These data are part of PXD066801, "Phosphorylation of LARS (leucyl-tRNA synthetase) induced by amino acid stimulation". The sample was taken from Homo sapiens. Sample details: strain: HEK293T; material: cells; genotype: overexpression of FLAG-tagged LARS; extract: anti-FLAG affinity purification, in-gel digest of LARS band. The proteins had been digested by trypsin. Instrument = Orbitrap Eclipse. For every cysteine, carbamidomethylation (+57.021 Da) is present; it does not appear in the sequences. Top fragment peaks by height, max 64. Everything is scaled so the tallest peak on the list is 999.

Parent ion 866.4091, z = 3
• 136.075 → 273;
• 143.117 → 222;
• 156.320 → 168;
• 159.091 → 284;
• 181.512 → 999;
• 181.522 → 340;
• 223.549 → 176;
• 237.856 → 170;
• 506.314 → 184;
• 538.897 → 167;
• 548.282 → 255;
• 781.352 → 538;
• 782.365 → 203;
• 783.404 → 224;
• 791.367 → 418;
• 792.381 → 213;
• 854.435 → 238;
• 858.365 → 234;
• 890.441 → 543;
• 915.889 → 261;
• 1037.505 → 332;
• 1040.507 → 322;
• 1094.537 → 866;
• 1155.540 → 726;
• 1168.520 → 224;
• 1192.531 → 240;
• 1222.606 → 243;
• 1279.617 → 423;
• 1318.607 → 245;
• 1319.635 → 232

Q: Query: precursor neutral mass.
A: Take the m/z, subtract 1.00728, multiply what remains by 3, and you get 2596.205 Da.

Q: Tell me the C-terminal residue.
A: Arginine, written R.

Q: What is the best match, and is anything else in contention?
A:
1. TLDRAPEAWDYGQGFVNEEMIR (prob. 99%)

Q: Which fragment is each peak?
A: 548.282 = y4 | 791.367 = y6 | 890.441 = y7 | 1037.505 = y8 | 1094.537 = y9 | 1222.606 = y10 | 1279.617 = y11 | 783.404 = b7 | 854.435 = b8 | 1040.507 = b9 | 1155.540 = b10 | 1318.607 = b11 | 136.075 = imm. Y | 159.091 = imm. W